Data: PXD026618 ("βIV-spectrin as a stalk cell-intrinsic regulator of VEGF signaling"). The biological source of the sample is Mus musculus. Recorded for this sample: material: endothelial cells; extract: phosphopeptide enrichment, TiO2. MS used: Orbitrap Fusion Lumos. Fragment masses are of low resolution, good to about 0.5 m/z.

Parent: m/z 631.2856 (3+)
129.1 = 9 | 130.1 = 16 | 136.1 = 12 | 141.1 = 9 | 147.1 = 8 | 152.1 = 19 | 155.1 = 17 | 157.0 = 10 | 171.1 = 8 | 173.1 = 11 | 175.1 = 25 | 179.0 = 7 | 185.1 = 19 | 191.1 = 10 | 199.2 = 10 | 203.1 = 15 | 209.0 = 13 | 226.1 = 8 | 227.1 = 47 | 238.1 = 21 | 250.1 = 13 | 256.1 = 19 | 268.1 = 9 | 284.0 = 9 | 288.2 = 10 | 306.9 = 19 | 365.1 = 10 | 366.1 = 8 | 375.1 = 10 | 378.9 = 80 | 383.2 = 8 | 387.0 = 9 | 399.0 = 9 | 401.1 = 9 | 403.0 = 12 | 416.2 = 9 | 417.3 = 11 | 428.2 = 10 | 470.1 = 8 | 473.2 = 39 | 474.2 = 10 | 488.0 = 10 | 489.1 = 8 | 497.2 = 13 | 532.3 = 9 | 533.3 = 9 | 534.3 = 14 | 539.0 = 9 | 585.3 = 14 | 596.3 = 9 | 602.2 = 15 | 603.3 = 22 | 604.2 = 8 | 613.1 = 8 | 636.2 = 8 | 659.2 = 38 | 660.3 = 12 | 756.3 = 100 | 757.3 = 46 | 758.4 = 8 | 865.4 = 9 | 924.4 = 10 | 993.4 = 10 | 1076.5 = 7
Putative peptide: TTATLDPTS(+79.97)PAPGEGPSGR [98%]
Mods: phosphorylation on S9
Elemental formula: C75H123N22O33P
Monoisotopic mass: 1890.8361 Da
Mass error: -0.6 ppm
Explained intensity: 51%
Protein match: TCF3 fusion partner homolog (Tfpt, Q3U1J1)
Location: 172-190
Taxon: Mus musculus
Neutral mass: 1890.835 Da
Residues whose order the peaks leave open: A3-T4, L5-D6, P7-S9, P16-G18
Fragment annotation:
- y1, 175.1
- b2-H2O, 185.1
- b2, 203.1
- b3-H2O, 256.1
- b4, 375.1
- y8++, 378.9
- y4, 416.2
- y5, 473.2
- y5 isotope, 474.2
- b10++, 533.3
- b6-H2O or y6-NH3, 585.3
- y6, 602.2
- b6, 603.3
- b6 isotope, 604.2
- y13-H2O++, 636.2
- y7, 659.2
- y7 isotope, 660.3
- y8, 756.3
- y8 isotope, 757.3
- y10, 924.4
- y11-H3PO4, 993.4